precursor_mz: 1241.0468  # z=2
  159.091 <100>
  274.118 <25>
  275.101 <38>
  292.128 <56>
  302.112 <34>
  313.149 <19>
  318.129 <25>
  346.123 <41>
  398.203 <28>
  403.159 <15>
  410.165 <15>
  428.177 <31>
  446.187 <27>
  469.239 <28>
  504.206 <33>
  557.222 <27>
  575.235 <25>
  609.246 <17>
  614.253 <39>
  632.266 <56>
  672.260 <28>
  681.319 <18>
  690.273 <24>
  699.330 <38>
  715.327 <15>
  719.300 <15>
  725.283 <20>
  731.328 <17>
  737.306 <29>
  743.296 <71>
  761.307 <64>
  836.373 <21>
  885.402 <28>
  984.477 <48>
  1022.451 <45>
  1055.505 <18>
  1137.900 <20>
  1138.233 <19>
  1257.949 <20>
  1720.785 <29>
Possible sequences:
- TEDWSAAPTAQATEWVGATTDWS (90%)
Elemental formula: C109H153N27O40
Precursor mass error: +0.9 ppm
Backbone bonds with an ion: 8 of 22
Fragment ions: Imm-W (159.091) | b7-H2O (743.296) | b7 (761.307) | y2 (292.128) | y9 (1022.451) | b3 (346.123) | DW internal (302.112) | TTDW internal (504.206) | y7 (737.306) | y16 (1720.785) | PTAQ internal (398.203) | PTAQA internal (469.239) | b6-H2O (672.260) | y2-H2O (274.118) | a3 (318.129) | b6 (690.273) | y8 (836.373) | y5 (609.246) | y7-H2O (719.300) | TDW internal (403.159)

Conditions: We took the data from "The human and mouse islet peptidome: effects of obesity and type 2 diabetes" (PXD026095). Species in the dataset: Homo sapiens and Mus musculus. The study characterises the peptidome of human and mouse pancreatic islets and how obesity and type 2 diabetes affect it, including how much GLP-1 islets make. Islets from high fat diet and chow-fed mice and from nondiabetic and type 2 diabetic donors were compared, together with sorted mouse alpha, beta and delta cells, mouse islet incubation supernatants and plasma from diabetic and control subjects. The peptides under study were measured in the absence of a protease digestion step. What were the spectra measured on? Q Exactive.